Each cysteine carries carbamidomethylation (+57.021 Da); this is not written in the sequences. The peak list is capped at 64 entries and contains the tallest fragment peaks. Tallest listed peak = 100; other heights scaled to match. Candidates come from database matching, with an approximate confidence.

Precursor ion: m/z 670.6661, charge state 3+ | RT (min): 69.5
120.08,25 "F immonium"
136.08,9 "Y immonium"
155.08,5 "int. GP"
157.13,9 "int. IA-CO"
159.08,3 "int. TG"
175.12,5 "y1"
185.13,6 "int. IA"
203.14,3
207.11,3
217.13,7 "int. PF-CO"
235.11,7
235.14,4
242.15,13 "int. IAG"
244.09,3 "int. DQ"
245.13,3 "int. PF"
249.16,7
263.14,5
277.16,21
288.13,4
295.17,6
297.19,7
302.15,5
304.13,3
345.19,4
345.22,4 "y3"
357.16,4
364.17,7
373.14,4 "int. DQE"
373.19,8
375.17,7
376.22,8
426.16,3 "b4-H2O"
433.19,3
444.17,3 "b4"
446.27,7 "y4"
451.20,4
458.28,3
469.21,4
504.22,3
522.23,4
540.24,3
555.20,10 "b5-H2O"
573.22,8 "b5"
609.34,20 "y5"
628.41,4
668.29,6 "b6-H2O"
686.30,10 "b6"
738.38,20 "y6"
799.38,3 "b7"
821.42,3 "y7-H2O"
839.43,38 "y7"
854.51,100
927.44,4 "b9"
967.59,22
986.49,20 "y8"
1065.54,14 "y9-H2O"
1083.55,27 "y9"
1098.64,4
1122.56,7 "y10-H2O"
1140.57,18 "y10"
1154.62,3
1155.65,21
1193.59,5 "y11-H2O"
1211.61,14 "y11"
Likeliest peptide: EADQEIIAGPFTEYTGLR
Posterior probability: 0.99
Monoisotopic mass: 2008.9742 Da
Backbone bonds with an ion: 13 of 17

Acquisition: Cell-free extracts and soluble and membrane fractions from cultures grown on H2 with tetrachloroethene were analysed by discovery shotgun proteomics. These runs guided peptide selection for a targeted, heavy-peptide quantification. Peptides were produced with trypsin as the protease. Spectra from Orbitrap Exploris 480.